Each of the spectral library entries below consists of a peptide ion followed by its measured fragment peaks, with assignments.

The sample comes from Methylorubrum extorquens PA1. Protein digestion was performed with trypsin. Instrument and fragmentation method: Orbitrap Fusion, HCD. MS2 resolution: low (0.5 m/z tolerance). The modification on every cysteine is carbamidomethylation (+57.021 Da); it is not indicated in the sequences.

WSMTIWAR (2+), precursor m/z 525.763
130.1 51
131.2 3
132.2 14
141.3 4
142.1 3
156.1 6
158.1 4 y1-NH3
159.0 100
160.0 5
170.0 19
170.9 3
174.0 3
175.0 15 y1
187.1 8
190.2 18
191.1 6
201.2 6
215.2 5
228.1 6 y2-H2O
229.2 14 y2-NH3
239.1 6
246.2 27 y2 or a2
247.2 6
256.1 8 b2-H2O
257.1 28
258.1 6
274.0 19 b2
275.0 3
277.0 10
305.1 10
340.1 6
349.9 4
365.1 5
387.0 5 b3-H2O
388.2 3
415.2 12 y3-NH3
432.2 51 y3
433.3 12 y3 13C
472.2 5
472.8 4
489.1 7
499.4 5
508.5 9
517.9 4
519.9 10
545.3 36 y4
546.3 7 y4 13C
556.8 5
588.6 4
628.3 22 y5-H2O
629.3 4
646.4 69 y5
647.5 11 y5 13C
729.4 16
759.6 4
777.5 87 y6
778.5 9 y6 13C
816.6 14
817.5 4
864.5 60 y7
865.5 12 y7 13C
874.4 6
902.5 4
919.6 9
Assignment confidence: very high, 99%